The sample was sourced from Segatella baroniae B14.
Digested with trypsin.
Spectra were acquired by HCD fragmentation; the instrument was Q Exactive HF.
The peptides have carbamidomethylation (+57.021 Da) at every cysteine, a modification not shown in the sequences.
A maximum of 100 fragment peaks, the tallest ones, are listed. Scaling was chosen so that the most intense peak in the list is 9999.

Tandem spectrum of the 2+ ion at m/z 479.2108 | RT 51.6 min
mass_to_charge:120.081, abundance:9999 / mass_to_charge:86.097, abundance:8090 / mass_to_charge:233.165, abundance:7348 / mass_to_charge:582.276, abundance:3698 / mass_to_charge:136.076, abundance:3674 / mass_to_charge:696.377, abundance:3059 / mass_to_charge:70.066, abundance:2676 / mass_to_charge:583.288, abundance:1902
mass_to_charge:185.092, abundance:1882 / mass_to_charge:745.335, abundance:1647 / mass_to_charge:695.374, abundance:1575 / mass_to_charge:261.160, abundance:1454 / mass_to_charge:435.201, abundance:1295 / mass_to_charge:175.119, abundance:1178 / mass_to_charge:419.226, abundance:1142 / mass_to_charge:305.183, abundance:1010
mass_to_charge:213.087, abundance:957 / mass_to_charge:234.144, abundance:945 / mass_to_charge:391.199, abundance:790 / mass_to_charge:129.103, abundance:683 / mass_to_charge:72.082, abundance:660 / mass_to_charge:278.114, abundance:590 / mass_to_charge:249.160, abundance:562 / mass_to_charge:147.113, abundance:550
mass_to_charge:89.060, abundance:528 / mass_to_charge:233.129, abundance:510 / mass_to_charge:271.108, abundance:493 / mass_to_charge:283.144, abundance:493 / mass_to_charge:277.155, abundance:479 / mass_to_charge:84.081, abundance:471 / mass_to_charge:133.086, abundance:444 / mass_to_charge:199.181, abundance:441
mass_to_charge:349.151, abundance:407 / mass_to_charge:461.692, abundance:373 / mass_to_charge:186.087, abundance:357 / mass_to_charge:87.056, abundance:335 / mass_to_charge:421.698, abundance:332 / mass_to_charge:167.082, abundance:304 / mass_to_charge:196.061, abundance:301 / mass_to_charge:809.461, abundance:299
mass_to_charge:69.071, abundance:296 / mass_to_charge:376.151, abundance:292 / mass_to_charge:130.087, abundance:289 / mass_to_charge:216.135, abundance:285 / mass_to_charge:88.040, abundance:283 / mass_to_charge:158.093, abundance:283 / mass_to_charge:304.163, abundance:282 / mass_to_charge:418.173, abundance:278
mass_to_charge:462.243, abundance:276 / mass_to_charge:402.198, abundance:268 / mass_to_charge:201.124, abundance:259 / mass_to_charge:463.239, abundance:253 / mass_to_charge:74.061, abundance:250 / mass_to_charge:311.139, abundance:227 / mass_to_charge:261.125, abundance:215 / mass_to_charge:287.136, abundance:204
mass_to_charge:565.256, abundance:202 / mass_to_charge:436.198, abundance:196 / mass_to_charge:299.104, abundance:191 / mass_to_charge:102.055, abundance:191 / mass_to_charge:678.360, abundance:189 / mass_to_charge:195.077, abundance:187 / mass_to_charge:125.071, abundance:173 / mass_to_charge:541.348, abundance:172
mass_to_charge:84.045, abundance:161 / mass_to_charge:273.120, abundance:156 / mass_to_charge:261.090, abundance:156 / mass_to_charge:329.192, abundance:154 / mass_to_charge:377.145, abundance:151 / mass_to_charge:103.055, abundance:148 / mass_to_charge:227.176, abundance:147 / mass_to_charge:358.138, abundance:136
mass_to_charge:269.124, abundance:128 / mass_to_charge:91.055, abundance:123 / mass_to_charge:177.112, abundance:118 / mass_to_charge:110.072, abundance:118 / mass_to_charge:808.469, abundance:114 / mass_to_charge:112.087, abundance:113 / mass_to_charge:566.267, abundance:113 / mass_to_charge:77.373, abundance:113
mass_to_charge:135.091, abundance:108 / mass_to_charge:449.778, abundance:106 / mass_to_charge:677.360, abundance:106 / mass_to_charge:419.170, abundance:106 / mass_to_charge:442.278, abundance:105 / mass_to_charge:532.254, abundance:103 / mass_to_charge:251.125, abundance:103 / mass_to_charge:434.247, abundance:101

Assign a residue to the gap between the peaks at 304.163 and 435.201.
The step is 131.038; methionine (M) has residue mass 131.040 and matches it.

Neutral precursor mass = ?
The m/z less the proton mass (1.00728), all multiplied by 2, is 956.407 Da.

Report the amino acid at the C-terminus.
R, that is, arginine.

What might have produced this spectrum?
DPYFMER
Reliability: 99%

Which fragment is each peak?
imm F 120.081
y4 582.276
imm Y 136.076
imm P 70.066
a2 185.092
y5 745.335
y3 435.201
y1 175.119
b2 213.087
internal PY-CO 233.129
internal YF-CO 283.144
y6++ 421.698
b3 376.151
a1 88.040
y1-NH3 158.093
y2 304.163
y3-NH3 418.173
internal YF 311.139
internal PY 261.125
y2-NH3 287.136
imm E 102.055
b2-H2O 195.077
imm E-H2O 84.045
internal ME 261.090
b3-H2O 358.138
imm R-NH3 112.087

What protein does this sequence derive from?
Beta-galactosidase (PBR_0287, D8DV08), residues 148 to 154.

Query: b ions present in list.
b2 and b3.

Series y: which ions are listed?
y1, y2, y3, y4, y5 and y6.

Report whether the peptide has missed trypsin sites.
No missed cleavages.